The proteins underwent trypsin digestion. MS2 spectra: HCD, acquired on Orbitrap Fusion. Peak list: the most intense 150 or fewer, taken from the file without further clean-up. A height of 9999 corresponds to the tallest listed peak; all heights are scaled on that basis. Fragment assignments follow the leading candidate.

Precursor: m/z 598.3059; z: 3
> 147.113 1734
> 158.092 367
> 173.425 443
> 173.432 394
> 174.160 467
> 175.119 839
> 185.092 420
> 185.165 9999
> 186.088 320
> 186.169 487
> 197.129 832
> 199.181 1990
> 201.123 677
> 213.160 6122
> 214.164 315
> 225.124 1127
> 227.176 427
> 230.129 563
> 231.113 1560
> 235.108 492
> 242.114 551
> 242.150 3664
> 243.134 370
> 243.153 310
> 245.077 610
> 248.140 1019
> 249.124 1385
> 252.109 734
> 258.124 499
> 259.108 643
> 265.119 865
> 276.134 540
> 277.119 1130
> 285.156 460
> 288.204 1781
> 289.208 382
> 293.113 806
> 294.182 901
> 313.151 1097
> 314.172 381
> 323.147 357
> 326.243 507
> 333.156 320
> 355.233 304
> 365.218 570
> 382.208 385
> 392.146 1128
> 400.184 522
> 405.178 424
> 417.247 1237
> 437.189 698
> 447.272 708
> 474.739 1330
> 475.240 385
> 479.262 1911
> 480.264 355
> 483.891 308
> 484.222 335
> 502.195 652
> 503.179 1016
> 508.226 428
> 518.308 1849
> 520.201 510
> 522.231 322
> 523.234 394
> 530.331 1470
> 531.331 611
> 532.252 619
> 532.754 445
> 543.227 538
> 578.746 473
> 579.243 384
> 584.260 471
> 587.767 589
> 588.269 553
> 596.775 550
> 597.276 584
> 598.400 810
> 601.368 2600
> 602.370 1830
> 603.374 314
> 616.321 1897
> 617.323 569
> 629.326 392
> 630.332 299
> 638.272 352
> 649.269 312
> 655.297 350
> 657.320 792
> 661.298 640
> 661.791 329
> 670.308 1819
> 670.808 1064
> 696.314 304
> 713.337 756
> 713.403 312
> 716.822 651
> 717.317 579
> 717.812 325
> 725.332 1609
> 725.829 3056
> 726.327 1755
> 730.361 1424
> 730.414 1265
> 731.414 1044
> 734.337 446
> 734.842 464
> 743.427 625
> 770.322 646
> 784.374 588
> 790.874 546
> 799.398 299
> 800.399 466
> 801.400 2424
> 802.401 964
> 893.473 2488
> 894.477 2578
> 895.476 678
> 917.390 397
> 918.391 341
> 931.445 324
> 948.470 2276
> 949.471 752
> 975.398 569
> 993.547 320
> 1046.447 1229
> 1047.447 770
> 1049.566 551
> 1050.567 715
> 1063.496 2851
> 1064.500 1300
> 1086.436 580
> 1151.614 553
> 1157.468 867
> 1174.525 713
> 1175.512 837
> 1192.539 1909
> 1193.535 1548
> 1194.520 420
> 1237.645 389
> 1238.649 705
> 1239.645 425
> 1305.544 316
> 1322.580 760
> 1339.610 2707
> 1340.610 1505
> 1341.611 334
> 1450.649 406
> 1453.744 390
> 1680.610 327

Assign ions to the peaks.
- 147.11: y_1
- 158.09: int AN-CO
- 185.17: a_2
- 186.09: int AN
- 186.17: a_2 isotope
- 199.18: int LI-CO
- 213.16: b_2
- 214.16: b_2 isotope
- 227.18: int LI
- 242.15: int IQ
- 243.15: int IQ isotope
- 245.08: int ED
- 248.14: int QF-CO
- 249.12: int FE-CO
- 252.11: int NH
- 259.11: int FE-H2O
- 276.13: int QF
- 277.12: int FE
- 294.18: y_2
- 323.15: int ANH
- 326.24: b_3
- 333.16: int FAN
- 355.23: int LIQ
- 365.22: y_3
- 392.15: int FED
- 405.18: int QFE
- 437.19: int ANHN
- 474.74: y_8^2+
- 475.24: y_8^2+ isotope
- 479.26: y_4
- 480.26: y_4 isotope
- 520.20: int QFED
- 532.25: y_9^2+
- 532.75: y_9^2+ isotope
- 587.77: y_10-H2O^2+
- 588.27: y_10-H2O^2+ isotope
- 601.37: b_5
- 602.37: b_5 isotope
- 603.37: b_5 2nd isotope
- 616.32: y_5
- 617.32: y_5 isotope
- 661.30: y_11-H2O^2+
- 661.79: y_11-NH3^2+
- 670.31: y_11^2+
- 670.81: y_11^2+ isotope
- 713.34: y_6-NH3
- 725.33: y_12-H2O^2+
- 725.83: y_12-NH3^2+
- 726.33: y_12-NH3^2+ isotope
- 730.36: y_6
- 730.41: b_6
- 731.41: b_6 isotope
- 734.34: y_12^2+
- 734.84: y_12^2+ isotope
- 784.37: y_7-NH3
- 790.87: y_13^2+
- 801.40: y_7
- 802.40: y_7 isotope
- 931.45: y_8-NH3
- 948.47: y_8
- 949.47: y_8 isotope
- 1063.50: y_9
- 1064.50: y_9 isotope
- 1174.53: y_10-H2O
- 1175.51: y_10-NH3
- 1192.54: y_10
- 1193.54: y_10 isotope
- 1322.58: y_11-NH3
- 1339.61: y_11
- 1340.61: y_11 isotope
- 1341.61: y_11 2nd isotope
- 1450.65: y_12-NH3

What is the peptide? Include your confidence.
VLIQFEDFANHNAFK - near certain